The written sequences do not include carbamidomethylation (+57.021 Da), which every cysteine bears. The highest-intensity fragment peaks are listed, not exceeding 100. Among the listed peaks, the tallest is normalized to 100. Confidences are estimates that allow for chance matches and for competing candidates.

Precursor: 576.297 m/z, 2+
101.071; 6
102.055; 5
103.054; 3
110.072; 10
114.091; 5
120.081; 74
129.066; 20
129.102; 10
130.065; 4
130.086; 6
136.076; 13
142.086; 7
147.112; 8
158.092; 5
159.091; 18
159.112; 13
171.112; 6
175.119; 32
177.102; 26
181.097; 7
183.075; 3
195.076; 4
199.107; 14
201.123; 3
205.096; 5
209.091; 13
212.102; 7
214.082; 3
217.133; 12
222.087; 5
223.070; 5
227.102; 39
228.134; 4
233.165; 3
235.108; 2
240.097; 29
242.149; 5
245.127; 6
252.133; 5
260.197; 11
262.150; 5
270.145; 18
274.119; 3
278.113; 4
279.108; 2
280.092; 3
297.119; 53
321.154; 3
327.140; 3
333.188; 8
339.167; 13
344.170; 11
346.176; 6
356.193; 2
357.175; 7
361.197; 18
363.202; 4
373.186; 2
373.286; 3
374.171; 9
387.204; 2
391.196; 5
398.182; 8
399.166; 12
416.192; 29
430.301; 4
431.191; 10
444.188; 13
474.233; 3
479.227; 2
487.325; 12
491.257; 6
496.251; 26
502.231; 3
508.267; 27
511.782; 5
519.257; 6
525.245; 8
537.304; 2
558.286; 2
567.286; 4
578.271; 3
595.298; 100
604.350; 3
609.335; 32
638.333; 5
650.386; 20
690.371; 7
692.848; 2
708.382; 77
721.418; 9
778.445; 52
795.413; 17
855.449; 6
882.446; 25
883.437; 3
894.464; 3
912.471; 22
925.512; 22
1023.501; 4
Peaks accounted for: y1+ +R (175.119) | y2+ +S (262.150) | y3+ +A (333.188) | y4+ +Y (496.251) | y5+ +L (609.335) | y6+ +W (795.413) | y7+ +S (882.446) | b1+ +[Formyl]-L (142.086) | b2+ +Q (270.145) | b3+ +S (357.175) | y1-NH3+ (158.092) | y2-NH3+ (245.127) | y4-NH3+ (479.227) | b2-H2O+ (252.133) | b3-H2O+ (339.167) | b4-H2O+ (525.245) | b5-H2O+ (638.333) | a1+ (114.091) | a2+ (242.149) | precursor-H2O++ (567.286) | internal SWL (387.204) | imm(Q) (101.071) | imm(Y) (136.076) | imm(W) (159.091)
Best hit: [Formyl]-LQSWLYASR
Match confidence: good
Monoisotopic mass: 1150.5771 Da; Matched intensity: 22%; Bond coverage: 8 of 8; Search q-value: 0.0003; Species: Mus musculus; Precursor neutral mass: 1150.579 Da; Residues whose order the peaks leave open: none

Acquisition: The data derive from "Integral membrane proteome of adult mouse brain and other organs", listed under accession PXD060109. organism=Mus musculus. Membrane preparations extracted with 100 mM Na2CO3 pH 11, pellets solubilized in ComplexioLyte91, short SDS-PAGE, in-gel tryptic digestion; nanoLC C18 reversed-phase, LTQ Orbitrap XL (also Q Exactive HF-X), label-free quantification. Sample conditions: genotype: wild type; material: heart; extract: integral membrane fraction (carbonate-extracted); time: adult. The digestion used trypsin.